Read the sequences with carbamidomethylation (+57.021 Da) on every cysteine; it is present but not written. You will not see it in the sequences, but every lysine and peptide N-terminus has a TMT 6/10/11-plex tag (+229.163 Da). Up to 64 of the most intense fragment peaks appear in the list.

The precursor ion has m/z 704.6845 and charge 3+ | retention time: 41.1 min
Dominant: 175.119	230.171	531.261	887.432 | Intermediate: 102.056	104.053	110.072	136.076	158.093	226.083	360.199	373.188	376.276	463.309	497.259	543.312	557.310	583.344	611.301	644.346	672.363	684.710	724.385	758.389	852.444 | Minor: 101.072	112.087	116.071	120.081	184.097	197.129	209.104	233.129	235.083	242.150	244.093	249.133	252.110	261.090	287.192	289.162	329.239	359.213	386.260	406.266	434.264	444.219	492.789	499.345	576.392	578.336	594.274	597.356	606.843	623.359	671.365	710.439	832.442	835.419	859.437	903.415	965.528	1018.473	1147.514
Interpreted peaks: 531.26: b3, 230.17: whole tag, 887.43: b6, 175.12: y1, 758.39: b5, 110.07: imm. H, 102.06: imm. E, 644.35: b4, 611.30: y5, 724.39: y6, 104.05: imm. M, 852.44: y7, 360.20: y3, 497.26: y4, 226.08: internal NE-H2O, 158.09: y1-NH3, 965.53: y8, 1147.51: b8, 244.09: internal NE, 359.21: b1, 859.44: a6, 835.42: y7-NH3, 289.16: y2, 101.07: imm. Q, 261.09: internal EM, 594.27: y5-NH3, 209.10: internal HA, 1018.47: b7, 252.11: internal NH, 112.09: imm. R-NH3, 249.13: y4 2+, 242.15: internal IQ
Plausible peptides:
1) EGDLNEMEIQLNHANR (0.99)
Mods: only the fixed ones | Calculated mass: 2111.0269 Da | Explained intensity: 68% | Bond coverage: 14 of 15 | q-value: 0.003 | Neutral mass: 2111.032 Da | Order not fixed by the main ion series: G2-D3

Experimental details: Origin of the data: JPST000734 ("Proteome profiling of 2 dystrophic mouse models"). Origin (species): Mus musculus. The peptides come from proteins digested with trypsin. Spectra were acquired by HCD fragmentation; the instrument was Q Exactive.